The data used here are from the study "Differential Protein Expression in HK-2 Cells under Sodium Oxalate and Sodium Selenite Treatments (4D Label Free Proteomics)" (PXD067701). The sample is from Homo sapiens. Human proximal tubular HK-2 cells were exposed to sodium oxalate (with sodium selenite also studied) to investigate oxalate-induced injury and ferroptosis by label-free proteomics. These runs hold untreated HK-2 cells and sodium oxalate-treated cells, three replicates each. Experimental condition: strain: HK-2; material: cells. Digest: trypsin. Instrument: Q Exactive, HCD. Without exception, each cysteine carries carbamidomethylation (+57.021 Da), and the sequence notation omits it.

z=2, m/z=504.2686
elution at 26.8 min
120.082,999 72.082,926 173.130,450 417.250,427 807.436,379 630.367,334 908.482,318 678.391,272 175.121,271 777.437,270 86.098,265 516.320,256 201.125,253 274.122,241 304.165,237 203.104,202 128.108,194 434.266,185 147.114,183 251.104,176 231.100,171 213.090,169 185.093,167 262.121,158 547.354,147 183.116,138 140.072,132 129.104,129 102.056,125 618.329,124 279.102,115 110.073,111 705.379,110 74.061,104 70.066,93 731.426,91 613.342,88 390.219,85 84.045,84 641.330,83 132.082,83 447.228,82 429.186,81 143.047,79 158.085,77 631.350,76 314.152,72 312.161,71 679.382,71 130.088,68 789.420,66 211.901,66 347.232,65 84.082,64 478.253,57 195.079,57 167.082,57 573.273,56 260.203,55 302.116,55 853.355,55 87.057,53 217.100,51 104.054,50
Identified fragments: Imm-V (72.08) | Imm-T (74.06) | Imm-E-H2O (84.05) | Imm-L/I (86.10) | Imm-N (87.06) | a1 (102.06) | Imm-F (120.08) | y1 (175.12) | a2 (203.10) | b2-H2O (213.09) | b2 (231.10) | internal FN (262.12) | y2 (304.17) | y3 (417.25) | y4 (516.32) | b5-H2O (573.27) | y5-NH3 (613.34) | y5 (630.37) | y6 (777.44)
Rank 1: ETFNVIER
Certainty: 99%
PTMs: none; Precursor mass error: +14.2 ppm; Bond coverage: 6 of 7; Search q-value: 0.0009; Source protein: Delta(3,5)-Delta(2,4)-dienoyl-CoA isomerase, mitochondrial (ECH1, Q13011); Protein's organism: Homo sapiens; Cleavage: one end was not made by the enzyme